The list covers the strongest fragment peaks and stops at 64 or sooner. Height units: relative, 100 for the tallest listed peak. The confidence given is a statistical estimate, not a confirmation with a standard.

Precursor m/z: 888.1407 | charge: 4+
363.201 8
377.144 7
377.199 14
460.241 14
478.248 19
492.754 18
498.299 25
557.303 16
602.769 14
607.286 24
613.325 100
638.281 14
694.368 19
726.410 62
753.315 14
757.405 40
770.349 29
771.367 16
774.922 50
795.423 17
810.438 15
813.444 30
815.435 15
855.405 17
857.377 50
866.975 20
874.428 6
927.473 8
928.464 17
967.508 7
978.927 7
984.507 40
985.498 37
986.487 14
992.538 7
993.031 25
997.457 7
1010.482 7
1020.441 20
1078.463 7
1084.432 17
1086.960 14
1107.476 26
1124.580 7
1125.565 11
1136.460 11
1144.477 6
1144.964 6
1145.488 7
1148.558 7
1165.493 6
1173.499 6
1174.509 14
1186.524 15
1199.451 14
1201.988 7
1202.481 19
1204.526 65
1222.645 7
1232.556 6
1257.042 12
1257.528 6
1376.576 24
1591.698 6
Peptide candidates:
  RLLDDISNGYDDSEDGGHTLGDPSYSYETTEK	very strong
Elemental formula: C149H221N39O62
Mass error: -0.1 ppm
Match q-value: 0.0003
Stretches of unproven order: R1-D4, S13-E14, D15-L20, G21-D22, T30-K32
Assignments:
b5 613.33
y10 1204.53
b6 726.41
y7 857.38
b9 984.51
b7 813.44
y6 770.35
y9 1107.48
b4 498.30
y5 607.29
y12 1376.58
y8 1020.44
y4 478.25
y22++ isotope 1202.48
b9++ 492.75
b7-H2O 795.42
y10-H2O 1186.52
y20++ 1086.96
y3 377.20
y4-H2O 460.24
y6-NH3 753.32
y10++ 602.77
b24-NH3++ 1257.04
b8 927.47
y22++ 1201.99
b20-H2O++ 1078.46
y18++ 978.93
b22++ 1173.50
y21++ 1144.48

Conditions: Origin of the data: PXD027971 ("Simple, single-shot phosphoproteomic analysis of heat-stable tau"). The study covers Macaca mulatta and Rattus norvegicus. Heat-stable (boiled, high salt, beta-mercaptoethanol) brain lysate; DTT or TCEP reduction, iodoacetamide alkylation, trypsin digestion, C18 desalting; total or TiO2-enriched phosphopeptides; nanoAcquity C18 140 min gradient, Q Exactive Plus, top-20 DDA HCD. Experimental condition: material: dorsolateral prefrontal cortex; time: 19.5 years of age; age group: aged, low tau phosphorylation; extract: heat-stable fraction, TiO2 phosphopeptide enrichment. The proteins were cleaved with trypsin.